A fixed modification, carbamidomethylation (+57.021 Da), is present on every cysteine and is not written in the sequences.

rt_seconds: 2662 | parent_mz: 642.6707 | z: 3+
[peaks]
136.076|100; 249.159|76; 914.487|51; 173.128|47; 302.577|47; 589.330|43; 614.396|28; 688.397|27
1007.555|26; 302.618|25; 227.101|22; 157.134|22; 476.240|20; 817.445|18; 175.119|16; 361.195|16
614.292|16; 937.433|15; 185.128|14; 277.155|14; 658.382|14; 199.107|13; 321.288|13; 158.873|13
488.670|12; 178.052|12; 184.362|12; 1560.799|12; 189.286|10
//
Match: YIAEHPTVTPEVLETAR
Confidence: very high
Also possible: none in contention
Modifications: none
Chemical formula: C86H136N22O28
Calculated monoisotopic mass: 1924.9894 Da
Precursor error: +0.4 ppm
Taxon: Aspergillus brasiliensis
Precursor neutral mass: 1924.990 Da
Residues whose order the peaks leave open: Y1-I2, A3-H5, P6-T9, E14-A16
Interpreted peaks: 175.119 y1, 476.240 y4, 589.330 y5, 688.397 y6, 817.445 y7, 914.487 y8, 277.155 b2, 614.292 b5, 1560.799 y14-H2O, 249.159 a2, 157.134 int IA-CO, 185.128 int IA, 199.107 int PT, 227.101 int PE, 136.076 immonium Y

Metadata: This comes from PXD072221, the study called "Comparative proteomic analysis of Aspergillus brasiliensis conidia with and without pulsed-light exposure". Sample from Aspergillus brasiliensis CBS 101740. Sample details: strain: CBS 101740; material: conidia; treatment: untreated control; dose: 0 J/cm2. Digestion was done with trypsin. Mass spectrometer used: Q Exactive HF.